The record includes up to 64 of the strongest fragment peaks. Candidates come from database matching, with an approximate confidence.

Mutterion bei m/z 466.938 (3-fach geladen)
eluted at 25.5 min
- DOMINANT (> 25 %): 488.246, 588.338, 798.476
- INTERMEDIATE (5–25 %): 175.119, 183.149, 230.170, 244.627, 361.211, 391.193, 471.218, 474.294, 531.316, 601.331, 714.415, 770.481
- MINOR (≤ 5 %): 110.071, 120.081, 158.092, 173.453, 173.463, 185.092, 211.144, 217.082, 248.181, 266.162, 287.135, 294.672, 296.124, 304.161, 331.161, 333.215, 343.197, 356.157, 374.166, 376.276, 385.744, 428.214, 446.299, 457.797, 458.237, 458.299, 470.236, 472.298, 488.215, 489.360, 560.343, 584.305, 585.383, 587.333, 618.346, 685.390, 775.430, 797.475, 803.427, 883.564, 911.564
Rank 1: [TMT6plex]-MIGGPILPSER (very high)
Formula: C59[13C]4H108N15[15N]O17S
Calculated mass: 1397.7904 Da
Share of listed intensity explained: 89%
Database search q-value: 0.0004
Source protein: Alpha-aminoadipic semialdehyde dehydrogenase (ALDH7A1, P49419)
Location: 163-173
Taxon: Homo sapiens
Measured neutral mass: 1397.792 Da
Annotation:
mz,ion
158.092,y1-NH3
175.119,y1
183.149,int PI-CO
185.092,int PS
211.144,int PI
217.082,int SE
230.170,whole tag
244.627,y4²⁺
287.135,y2-NH3
304.161,y2
333.215,a1
361.211,b1
374.166,y3-NH3
391.193,y3
446.299,a2
470.236,y4-H2O
471.218,y4-NH3
474.294,b2
488.246,y4
531.316,b3
560.343,a4
584.305,y5-NH3
588.338,b4
601.331,y5
685.390,b5
714.415,y6
770.481,a6
798.476,b6
883.564,a7
911.564,b7

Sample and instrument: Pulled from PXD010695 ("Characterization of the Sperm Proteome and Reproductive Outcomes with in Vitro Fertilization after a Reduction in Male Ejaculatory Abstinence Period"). Material from Homo sapiens was analysed. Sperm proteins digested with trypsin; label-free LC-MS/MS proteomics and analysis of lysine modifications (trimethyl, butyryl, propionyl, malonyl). Sample details: material: sperm from semen; clinical group: normal. Protease for the digest: trypsin. Fragmentation by HCD; spectra measured on Orbitrap Fusion.